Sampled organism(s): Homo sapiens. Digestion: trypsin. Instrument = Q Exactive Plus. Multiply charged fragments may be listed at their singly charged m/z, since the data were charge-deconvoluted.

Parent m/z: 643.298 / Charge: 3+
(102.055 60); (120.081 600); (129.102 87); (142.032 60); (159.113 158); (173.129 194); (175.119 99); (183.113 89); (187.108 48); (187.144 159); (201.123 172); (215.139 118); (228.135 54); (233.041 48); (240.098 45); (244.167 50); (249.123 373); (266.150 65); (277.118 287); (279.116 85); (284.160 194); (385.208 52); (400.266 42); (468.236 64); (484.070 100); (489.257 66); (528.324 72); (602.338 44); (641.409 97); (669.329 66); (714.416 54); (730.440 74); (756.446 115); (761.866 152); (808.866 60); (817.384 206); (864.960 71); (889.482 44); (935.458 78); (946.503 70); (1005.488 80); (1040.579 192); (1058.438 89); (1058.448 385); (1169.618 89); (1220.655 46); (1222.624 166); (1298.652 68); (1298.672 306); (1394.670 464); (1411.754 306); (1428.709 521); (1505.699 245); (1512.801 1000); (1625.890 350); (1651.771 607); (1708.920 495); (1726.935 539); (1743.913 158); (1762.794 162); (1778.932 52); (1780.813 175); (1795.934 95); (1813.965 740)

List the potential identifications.
  FEEQGDFESEKLWQR 0.99

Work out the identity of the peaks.
imm. E = 102.06, imm. F = 120.08, y1 = 175.12, a2 = 249.12, b2 = 277.12, y3 = 489.26, y4 = 602.34, y10++ = 669.33, y5 = 730.44, y12++ = 761.87, y13-H2O++ = 817.38, y7 = 946.50, y9 = 1222.62, y11 = 1394.67, y12-NH3 = 1505.70, y13 = 1651.77, y14-H2O = 1762.79, y14 = 1780.81